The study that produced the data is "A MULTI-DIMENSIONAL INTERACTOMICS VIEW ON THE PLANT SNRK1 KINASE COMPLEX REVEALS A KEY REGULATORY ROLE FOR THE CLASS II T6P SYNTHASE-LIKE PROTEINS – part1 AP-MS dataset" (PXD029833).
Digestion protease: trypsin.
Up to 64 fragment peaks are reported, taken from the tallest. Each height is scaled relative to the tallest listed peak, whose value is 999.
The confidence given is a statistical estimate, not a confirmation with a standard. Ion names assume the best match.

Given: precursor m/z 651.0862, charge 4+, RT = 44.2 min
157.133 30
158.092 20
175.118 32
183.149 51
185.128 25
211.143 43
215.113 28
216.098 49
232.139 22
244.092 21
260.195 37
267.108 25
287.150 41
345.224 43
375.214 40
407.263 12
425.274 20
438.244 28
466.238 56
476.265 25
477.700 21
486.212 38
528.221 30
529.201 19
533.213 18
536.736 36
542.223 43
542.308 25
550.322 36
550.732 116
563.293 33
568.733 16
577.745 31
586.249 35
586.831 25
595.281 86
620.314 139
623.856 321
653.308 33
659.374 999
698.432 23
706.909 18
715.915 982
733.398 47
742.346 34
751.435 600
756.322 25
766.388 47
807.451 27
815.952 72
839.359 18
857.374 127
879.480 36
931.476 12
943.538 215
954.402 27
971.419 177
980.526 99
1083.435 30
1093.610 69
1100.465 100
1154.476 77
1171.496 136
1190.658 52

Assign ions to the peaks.
- y12++, 659.374
- y13++, 715.915
- y14++, 751.435
- y11++, 623.856
- y9+, 943.538
- b8+, 971.419
- y6+, 620.314
- b10+, 1171.496
- b7+, 857.374
- b9++, 550.732
- b9+, 1100.465
- b5+, 595.281
- b10-NH3+, 1154.476
- y15++, 815.952
- b4+, 466.238
- int(PI-CO), 183.149
- b2+, 216.098
- y7+, 733.398
- int(PI), 211.143
- b9-NH3++, 542.223
- y3+, 345.224
- int(AFR), 375.214
- b8++, 486.212
- y10++, 550.322
- b10++, 586.249
- b6+, 742.346
- y5+, 563.293
- y1+, 175.118
- b10-NH3++, 577.745
- b9-NH3+, 1083.435
- int(AL-CO), 157.133
- y2-NH3+, 215.113
- a4+, 438.244
- y15-NH3++, 807.451
- b8-NH3+, 954.402
- int(HE), 267.108
- int(AL), 185.128
- y4+, 476.265
- y2+, 232.139
- int(NE), 244.092
- b8-NH3++, 477.700
- y1-NH3+, 158.092
- int(HEFD), 529.201
- b7-H2O+, 839.359
- y13-H2O++, 706.909

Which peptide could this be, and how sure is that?
TNLHEFDNEALAFRPILGSMLGR
Posterior probability: 99%

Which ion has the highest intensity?
You are looking at y12++ at m/z 659.374, which corresponds to the last 12 residues (AFRPILGSMLGR), charge 2+.

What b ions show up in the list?
b2, b4, b5, b6, b7, b8, b9 and b10.

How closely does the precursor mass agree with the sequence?
The calculated m/z is 651.0865, so the error is -0.5 ppm.